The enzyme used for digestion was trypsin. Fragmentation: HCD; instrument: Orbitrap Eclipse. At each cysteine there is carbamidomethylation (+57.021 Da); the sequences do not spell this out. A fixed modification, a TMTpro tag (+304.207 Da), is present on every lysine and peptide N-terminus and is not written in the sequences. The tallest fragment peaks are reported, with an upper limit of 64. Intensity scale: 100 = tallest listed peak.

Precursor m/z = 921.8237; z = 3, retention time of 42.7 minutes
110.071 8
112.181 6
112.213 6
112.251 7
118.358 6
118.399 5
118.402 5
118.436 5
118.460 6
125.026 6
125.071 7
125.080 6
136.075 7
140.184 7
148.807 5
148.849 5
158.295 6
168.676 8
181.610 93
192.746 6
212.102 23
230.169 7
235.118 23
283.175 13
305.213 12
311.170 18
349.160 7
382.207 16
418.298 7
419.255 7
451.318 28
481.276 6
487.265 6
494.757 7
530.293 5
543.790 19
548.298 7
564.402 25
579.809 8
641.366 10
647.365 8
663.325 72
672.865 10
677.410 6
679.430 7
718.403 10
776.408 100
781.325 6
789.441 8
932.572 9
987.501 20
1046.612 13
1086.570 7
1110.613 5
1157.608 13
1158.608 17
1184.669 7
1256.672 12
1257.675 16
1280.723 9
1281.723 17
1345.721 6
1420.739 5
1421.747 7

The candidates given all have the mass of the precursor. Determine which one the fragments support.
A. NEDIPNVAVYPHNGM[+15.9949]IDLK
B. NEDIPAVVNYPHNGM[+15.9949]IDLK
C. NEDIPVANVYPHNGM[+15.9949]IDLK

Chosen: A (NEDIPNVAVYPHNGM[+15.9949]IDLK).

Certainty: 99%
Ions assigned:
immonium H 110.071
immonium Y 136.075
tag ion 305.213
internal PNV 311.170
internal PHN 349.160
internal PNVA 382.207
b1 419.255
y1 451.318
internal PNVAV 481.276
b2-H2O 530.293
b2 548.298
y2 564.402
b3 663.325
y9²⁺ 672.865
y3 679.430
b4 776.408
y6-CH4SO 932.572
b6 987.501
y7-CH4SO 1046.612
b7 1086.570
y7 1110.613
b8 1157.608
b8 M+1 1158.608
b9 1256.672
b9 M+1 1257.675
y9-CH4SO 1280.723